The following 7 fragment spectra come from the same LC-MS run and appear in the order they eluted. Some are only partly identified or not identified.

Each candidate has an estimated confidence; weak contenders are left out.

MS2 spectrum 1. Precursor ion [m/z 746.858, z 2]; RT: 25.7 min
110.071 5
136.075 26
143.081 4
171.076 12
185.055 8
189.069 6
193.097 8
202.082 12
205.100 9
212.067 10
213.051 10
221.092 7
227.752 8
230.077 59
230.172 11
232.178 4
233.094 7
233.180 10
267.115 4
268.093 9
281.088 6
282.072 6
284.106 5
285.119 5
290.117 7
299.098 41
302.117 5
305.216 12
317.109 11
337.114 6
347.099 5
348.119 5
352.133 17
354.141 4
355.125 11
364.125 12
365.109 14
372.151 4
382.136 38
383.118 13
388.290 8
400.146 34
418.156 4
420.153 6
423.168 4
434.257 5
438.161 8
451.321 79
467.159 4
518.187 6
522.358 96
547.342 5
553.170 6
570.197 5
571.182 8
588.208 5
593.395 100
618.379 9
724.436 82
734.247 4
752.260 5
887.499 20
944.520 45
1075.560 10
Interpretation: DNSTMGYMAAK(tmtpro), 99%
Explained intensity: 72%
Residues whose order the peaks leave open: D1-N2
Matched peaks: 451.321 y1; 522.358 y2; 593.395 y3; 724.436 y4; 887.499 y5; 944.520 y6; 1075.560 y7; 230.077 b2; 317.109 b3; 418.156 b4; 212.067 b2-18; 213.051 b2-17; 299.098 b3-18; 400.146 b4-18; 588.208 b6-18; 752.260 b7-17; 202.082 a2; 143.081 AA internal; 189.069 MG internal; 193.097 GY-28 internal; 205.100 TM-28 internal; 221.092 GY internal; 233.094 TM internal; 290.117 TMG internal; 352.133 MGY internal; 423.168 GYMA internal; 136.075 immonium Y; 305.216 tag ion

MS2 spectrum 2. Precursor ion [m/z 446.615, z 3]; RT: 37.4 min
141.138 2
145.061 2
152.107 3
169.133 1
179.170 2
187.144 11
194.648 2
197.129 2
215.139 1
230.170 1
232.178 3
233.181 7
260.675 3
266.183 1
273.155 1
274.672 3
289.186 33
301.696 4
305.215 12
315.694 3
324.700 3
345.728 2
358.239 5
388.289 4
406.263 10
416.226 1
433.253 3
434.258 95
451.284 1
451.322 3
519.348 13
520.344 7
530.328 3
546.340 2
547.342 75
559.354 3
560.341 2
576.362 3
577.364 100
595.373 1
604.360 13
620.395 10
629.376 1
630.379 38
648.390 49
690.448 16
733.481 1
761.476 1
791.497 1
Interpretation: (tmtpro)-ELTIGS(-h2o)K(tmtpro), 75% / (tmtpro)-ELTLGS(-h2o)K(tmtpro), 10%
The I/L forms fit the peaks equally well.
Matched peaks for the leading candidate: 451.322 y1; 520.344 y2; 260.675 y2^2; 577.364 y3; 289.186 y3^2; 690.448 y4; 345.728 y4^2; 791.497 y5; 434.258 b1; 547.342 b2; 648.390 b3; 761.476 b4; 559.354 y3-18; 560.341 y3-17; 630.379 b3-18; 406.263 a1; 519.348 a2; 620.395 a3; 733.481 a4; 187.144 LT-28 internal; 197.129 LT-18 internal; 215.139 LT internal; 305.215 tag ion

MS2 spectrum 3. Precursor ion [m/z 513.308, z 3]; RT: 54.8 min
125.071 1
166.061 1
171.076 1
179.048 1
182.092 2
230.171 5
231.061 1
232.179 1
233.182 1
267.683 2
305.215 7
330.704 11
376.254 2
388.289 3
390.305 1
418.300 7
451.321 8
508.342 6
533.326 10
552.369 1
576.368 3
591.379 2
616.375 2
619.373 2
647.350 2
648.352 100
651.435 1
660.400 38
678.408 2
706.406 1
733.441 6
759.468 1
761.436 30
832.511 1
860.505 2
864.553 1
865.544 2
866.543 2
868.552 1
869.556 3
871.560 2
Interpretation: (tmtpro)-LDDLVST(-h2o)GK(tmtpro), 75% / (tmtpro)-LDDLVS(-h2o)TGK(tmtpro), 15%
The fragments leave the site open.
Matched peaks for the leading candidate: 451.321 y1; 508.342 y2; 591.379 y3; 678.408 y4; 418.300 b1; 533.326 b2; 648.352 b3; 761.436 b4; 860.505 b5; 660.400 y4-18; 330.704 y4-18^2; 759.468 y5-18; 390.305 a1; 733.441 a4; 832.511 a5; 171.076 ST(-h2o) internal; 231.061 DD internal; 305.215 tag ion

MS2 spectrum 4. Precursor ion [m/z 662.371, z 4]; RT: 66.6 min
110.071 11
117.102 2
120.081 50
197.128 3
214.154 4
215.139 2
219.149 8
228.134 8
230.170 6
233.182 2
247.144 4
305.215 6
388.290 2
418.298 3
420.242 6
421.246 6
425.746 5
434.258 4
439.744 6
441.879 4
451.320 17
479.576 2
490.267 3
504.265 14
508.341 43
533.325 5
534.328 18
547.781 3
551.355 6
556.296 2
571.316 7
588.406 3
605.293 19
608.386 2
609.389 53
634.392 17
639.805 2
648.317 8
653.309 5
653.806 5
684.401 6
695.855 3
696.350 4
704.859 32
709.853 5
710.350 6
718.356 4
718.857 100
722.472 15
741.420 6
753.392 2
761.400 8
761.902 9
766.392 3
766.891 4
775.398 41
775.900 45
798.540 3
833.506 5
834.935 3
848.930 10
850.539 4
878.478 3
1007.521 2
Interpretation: (tmtpro)-EHLGHESDNLLFVQITGK(tmtpro) with an M+1 precursor, 99%
Explained intensity: 75%
Residues whose order the peaks leave open: none
Matched peaks: 451.320 y1; 508.341 y2; 609.389 y3; 722.472 y4; 850.539 y5; 434.258 b1; 571.316 b2; 684.401 b3; 741.420 b4; 878.478 b5; 439.744 b5^2; 1007.521 b6; 504.265 b6^2; 547.781 b7^2; 605.293 b8^2; 441.879 b9^3; 718.857 b10^2; 479.576 b10^3; 775.398 b11^2; 848.930 b12^2; 833.506 y5-17; 653.309 b9-18^2; 653.806 b9-17^2; 709.853 b10-18^2; 710.350 b10-17^2; 766.392 b11-18^2; 766.891 b11-17^2; 197.128 IT-18 internal; 215.139 IT internal; 219.149 FV-28 internal; 228.134 NL internal; 247.144 FV internal; 110.071 immonium H; 120.081 immonium F; 305.215 tag ion; 775.900 b11^2+i

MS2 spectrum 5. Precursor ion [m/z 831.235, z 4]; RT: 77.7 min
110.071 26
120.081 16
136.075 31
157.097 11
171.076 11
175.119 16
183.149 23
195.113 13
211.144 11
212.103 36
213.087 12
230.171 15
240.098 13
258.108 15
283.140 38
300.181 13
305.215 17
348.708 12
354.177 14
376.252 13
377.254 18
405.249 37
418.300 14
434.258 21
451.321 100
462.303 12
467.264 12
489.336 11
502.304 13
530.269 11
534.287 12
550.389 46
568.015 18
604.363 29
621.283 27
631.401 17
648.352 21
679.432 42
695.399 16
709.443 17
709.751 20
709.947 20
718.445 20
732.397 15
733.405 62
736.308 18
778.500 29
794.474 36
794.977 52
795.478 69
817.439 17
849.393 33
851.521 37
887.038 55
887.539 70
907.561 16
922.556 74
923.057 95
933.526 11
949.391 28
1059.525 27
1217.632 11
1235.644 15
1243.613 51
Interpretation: (tmtpro)-WK(tmtpro)PLQGVGNLAAPNAATSSAVEVK(tmtpro) with an M+1 precursor, 85% / anything else, 15%
Explained intensity: 46%
Residues whose order the peaks leave open: W1-K2, P3-Q5, G6-V7, G8-N9, P13-A20
Matched peaks: 451.321 y1; 550.389 y2; 679.432 y3; 778.500 y4; 462.303 b2^2; 631.401 b5^2; 709.443 b7^2; 794.977 b9^2; 851.521 b10^2; 887.038 b11^2; 922.556 b12^2; 283.140 APN internal; 354.177 AAPN internal; 305.215 tag ion; 709.947 b7^2+i; 795.478 b9^2+i; 887.539 b11^2+i; 923.057 b12^2+i

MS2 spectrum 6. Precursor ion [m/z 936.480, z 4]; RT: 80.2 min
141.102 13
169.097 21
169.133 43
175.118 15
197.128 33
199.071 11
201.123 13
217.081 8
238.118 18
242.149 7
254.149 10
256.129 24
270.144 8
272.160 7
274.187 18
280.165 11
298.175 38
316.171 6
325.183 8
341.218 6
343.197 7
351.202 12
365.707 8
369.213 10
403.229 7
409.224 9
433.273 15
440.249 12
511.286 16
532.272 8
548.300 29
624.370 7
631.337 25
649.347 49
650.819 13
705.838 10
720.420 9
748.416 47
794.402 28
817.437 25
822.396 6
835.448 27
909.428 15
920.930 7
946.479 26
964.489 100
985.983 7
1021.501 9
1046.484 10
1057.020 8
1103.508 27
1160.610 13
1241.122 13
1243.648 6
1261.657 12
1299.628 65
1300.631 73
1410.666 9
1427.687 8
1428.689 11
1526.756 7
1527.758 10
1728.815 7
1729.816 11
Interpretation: (tmtpro)-QDTVSEPVTPASLAALQ(deam)SDVQPVGHDYVEEVR with an M+1 precursor, 60% / (tmtpro)-QDTVSEPVTPASLAALQSDVQPVGHDYVEEVR with an M+2 precursor, 30%
Either deamidation, or the instrument picked a heavier isotope.
Matched peaks for the leading candidate: 175.118 y1; 274.187 y2; 403.229 y3; 532.272 y4; 631.337 y5; 316.171 y5^2; 794.402 y6; 909.428 y7; 1046.484 y8; 1103.508 y9; 1299.628 y11; 1427.687 y12; 1526.756 y13; 1728.815 y15; 985.983 y17^2; 1021.501 y18^2; 1057.020 y19^2; 1241.122 y23^2; 433.273 b1; 548.300 b2; 649.347 b3; 748.416 b4; 835.448 b5; 964.489 b6; 1160.610 b8; 1261.657 b9; 1410.666 y12-17; 705.838 y12-17^2; 817.437 b5-18; 946.479 b6-18; 1243.648 b9-18; 720.420 a4; 141.102 PA-28 internal; 169.097 PA internal; 169.133 PV-28 internal; 197.128 PV internal; 199.071 DT-18 internal; 201.123 TV internal; 217.081 DT internal; 238.118 PAS-18 internal; 254.149 PVG internal; 256.129 PAS internal; 270.144 TPA internal; 272.160 ASL internal; 280.165 PVT-18 internal; 298.175 PVT internal; 343.197 ASLA internal; 369.213 VTPA internal; 440.249 PASLA internal; 511.286 PASLAA internal; 1300.631 y11+i; 1428.689 y12+i; 1527.758 y13+i; 1729.816 y15+i

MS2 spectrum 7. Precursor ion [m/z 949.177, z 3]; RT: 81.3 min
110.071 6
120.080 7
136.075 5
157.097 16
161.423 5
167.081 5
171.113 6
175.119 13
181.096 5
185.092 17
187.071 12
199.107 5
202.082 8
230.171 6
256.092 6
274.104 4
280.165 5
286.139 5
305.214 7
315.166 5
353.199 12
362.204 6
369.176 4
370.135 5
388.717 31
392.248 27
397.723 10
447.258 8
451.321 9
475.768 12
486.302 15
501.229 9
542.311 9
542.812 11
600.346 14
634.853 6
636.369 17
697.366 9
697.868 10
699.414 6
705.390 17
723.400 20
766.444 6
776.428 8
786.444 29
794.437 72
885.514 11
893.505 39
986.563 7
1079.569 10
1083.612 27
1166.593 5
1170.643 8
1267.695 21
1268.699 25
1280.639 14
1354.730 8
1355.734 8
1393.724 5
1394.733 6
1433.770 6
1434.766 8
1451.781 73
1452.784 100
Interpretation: (tmtpro)-SPFSAVGESNLPSPSPTVSVNPLTR with an M+1 precursor, 99%
Explained intensity: 83%
Residues whose order the peaks leave open: P2-F3, G7-E8, P22-T24
Matched peaks: 175.119 y1; 486.302 y4; 600.346 y5; 699.414 y6; 786.444 y7; 885.514 y8; 986.563 y9; 1083.612 y10; 542.311 y10^2; 1170.643 y11; 1267.695 y12; 1354.730 y13; 1451.781 y14; 392.248 b1; 636.369 b3; 723.400 b4; 794.437 b5; 893.505 b6; 1079.569 b8; 1166.593 b9; 1280.639 b10; 1393.724 b11; 1433.770 y14-18; 1434.766 y14-17; 705.390 b4-18; 776.428 b5-18; 766.444 a5; 157.097 VG internal; 167.081 PS-18 internal; 171.113 AV internal; 181.096 PT-18 internal; 185.092 PS internal; 187.071 GE internal; 199.107 PT internal; 202.082 SN internal; 256.092 GES-18 internal; 274.104 GES internal; 286.139 VGE internal; 315.166 SNL internal; 369.176 PSPS internal; 120.080 immonium F; 305.214 tag ion; 542.812 y10^2+i; 1268.699 y12+i; 1355.734 y13+i; 1394.733 b11+i; 1452.784 y14+i

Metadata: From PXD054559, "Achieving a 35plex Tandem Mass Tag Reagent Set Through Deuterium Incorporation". The analysed material came from Homo sapiens. Sample details: material: cells. Proteins were digested with trypsin. Method used for fragmentation: HCD.